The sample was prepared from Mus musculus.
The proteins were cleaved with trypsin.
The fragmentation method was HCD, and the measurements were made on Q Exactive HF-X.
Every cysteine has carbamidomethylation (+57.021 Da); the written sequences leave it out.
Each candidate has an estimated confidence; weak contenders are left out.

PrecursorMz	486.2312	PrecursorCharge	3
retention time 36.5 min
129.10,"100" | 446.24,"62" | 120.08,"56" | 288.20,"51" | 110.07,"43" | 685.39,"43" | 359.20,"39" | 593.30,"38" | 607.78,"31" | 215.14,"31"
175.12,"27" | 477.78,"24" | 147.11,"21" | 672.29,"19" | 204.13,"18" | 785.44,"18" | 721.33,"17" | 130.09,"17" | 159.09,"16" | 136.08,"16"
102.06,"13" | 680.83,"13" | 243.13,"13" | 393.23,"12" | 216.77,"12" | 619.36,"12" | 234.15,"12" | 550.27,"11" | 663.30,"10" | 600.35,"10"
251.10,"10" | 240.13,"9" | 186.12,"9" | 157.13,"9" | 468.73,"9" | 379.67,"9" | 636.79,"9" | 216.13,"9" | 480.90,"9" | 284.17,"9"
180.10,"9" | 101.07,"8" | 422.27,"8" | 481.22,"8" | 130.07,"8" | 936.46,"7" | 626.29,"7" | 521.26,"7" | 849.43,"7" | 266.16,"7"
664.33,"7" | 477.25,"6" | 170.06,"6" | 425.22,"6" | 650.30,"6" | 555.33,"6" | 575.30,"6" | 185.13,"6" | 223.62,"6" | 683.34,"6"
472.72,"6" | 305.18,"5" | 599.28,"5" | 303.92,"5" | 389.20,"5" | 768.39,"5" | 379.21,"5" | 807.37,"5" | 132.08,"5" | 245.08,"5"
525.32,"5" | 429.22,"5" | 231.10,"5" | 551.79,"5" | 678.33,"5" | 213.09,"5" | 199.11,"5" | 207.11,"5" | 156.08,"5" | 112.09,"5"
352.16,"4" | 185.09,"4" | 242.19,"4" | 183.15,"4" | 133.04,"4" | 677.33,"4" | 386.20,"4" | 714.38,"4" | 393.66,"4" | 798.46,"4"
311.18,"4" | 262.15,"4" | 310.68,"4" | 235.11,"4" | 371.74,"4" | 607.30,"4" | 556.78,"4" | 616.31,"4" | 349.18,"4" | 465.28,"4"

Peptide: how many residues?
Residue count: 13.

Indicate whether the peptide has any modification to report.
None to report.

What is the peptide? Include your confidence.
LEDYSKAESEASK
Confidence in the match: secure, 99%

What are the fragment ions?
102.06 [E immonium], 129.10 [y1-H2O], 130.09 [y1-NH3], 136.08 [Y immonium], 147.11 [y1], 215.14 [a2], 216.13 [y2-H2O], 234.15 [y2], 243.13 [b2], 305.18 [y3], 352.16 [y7-H2O²⁺], 425.22 [y8²⁺], 468.73 [y9²⁺], 521.26 [y5], 550.27 [y10²⁺], 607.78 [y11²⁺], 650.30 [y6], 663.30 [y12-H2O²⁺], 672.29 [y12²⁺], 721.33 [y7], 849.43 [y8], 936.46 [y9]

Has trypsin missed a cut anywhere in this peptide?
Count: 1. Location: after K6.

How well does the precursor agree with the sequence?
The calculated m/z equals 486.2316; accordingly, the error equals -0.8 ppm.

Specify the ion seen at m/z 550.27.
m/z 550.27 corresponds to y10²⁺, i.e. the last 10 residues (YSKAESEASK), charge 2+.